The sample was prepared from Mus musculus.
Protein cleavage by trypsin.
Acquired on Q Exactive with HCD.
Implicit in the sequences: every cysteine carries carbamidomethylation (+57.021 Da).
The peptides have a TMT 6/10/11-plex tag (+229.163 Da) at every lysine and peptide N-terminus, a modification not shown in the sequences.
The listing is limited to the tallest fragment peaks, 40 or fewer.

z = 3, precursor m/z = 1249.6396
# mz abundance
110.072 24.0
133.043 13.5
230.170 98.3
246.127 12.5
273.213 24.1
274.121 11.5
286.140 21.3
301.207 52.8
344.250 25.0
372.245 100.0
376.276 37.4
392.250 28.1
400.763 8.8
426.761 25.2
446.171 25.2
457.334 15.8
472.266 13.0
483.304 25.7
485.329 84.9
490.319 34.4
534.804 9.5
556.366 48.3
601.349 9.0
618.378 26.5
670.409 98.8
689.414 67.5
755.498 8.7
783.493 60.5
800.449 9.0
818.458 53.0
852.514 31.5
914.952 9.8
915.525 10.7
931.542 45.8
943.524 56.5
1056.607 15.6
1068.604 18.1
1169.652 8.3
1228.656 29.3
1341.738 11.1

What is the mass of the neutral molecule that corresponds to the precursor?
The m/z less the proton mass (1.00728), all multiplied by 3, is 3745.897 Da.

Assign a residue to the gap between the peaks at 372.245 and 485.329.
Spacing 113.084 -> leucine or isoleucine (L/I), residue mass 113.084.

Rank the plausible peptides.
* AAIANLCIGDLITAIDGEDTSSM(ox)THLEAQNK [almost certain, 99%]

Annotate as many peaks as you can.
immonium H at 110.072 | immonium C(cam) at 133.043 | whole tag at 230.170 | LC-28 internal at 246.127 | a1 at 273.213 | LC internal at 274.121 | IGD internal at 286.140 | b1 at 301.207 | a2 at 344.250 | b2 at 372.245 | y1 at 376.276 | CIGD internal at 446.171 | a3 at 457.334 | b3 at 485.329 | y2 at 490.319 | y7^2 at 534.804 | b4 at 556.366 | y3-17 at 601.349 | y3 at 618.378 | b5 at 670.409 | y4 at 689.414 | a6 at 755.498 | b6 at 783.493 | y5-18 at 800.449 | y5 at 818.458 | a7 at 915.525 | y6 at 931.542 | b7 at 943.524 | b8 at 1056.607 | y7 at 1068.604 | y8 at 1169.652 | b10 at 1228.656 | b11 at 1341.738

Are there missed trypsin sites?
The peptide contains none.

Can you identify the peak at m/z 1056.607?
m/z 1056.607 represents b8, namely the first 8 residues (AAIANLCI), charge 1+.

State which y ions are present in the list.
y1, y2, y3, y4, y5, y6, y7 and y8.

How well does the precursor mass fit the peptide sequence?
m/z (calc) = 1249.6376; error = +1.6 ppm.